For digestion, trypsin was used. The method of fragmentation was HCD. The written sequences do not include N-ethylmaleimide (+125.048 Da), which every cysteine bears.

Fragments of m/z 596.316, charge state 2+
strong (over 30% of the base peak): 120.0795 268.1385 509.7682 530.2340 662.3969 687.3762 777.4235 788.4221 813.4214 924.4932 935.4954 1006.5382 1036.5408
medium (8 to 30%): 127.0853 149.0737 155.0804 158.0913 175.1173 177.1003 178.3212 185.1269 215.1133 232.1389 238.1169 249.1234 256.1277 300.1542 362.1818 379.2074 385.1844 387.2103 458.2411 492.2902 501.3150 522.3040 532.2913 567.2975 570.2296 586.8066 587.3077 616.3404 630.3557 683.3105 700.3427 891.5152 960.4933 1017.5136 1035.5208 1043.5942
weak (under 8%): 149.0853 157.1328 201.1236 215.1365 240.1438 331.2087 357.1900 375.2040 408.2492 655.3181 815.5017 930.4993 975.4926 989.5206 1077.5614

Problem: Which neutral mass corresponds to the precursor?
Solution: 1190.617 Da, which is the difference m/z − 1.00728 multiplied by 2.

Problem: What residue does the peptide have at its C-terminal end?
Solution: R = arginine.

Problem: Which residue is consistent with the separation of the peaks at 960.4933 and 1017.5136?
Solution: Taking the difference yields 57.0203, in agreement with glycine (G), residue mass 57.0215.

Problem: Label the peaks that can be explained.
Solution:
  120.0795 Imm-F
  158.0913 y1-17
  175.1173 y1
  215.1133 y2-17
  232.1389 y2
  240.1438 a2
  268.1385 b2
  362.1818 y3-17
  379.2074 y3
  387.2103 a3
  492.2902 y4
  530.2340 b4
  532.2913 y9-17(2+)
  570.2296 b5-17
  587.3077 parent-18(2+)
  662.3969 y6
  683.3105 b6-17
  700.3427 b6
  777.4235 y7
  813.4214 b7
  924.4932 y8
  960.4933 b8
  989.5206 a9
  1017.5136 b9

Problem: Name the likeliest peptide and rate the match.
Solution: [-17.0265]-QRFDGILFGR - confident, 99%

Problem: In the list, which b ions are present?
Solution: b2, b4, b6, b7, b8 and b9.

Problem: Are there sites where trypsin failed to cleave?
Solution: 1, namely after R2.

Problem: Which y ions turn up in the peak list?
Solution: y1, y2, y3, y4, y6, y7 and y8.

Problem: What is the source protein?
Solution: 60S ribosomal protein l11 (Rt10032_c01g0528, A0A511K839, Rhodotorula toruloides), residues 168 to 177 (other genes whose proteins hold it: 3).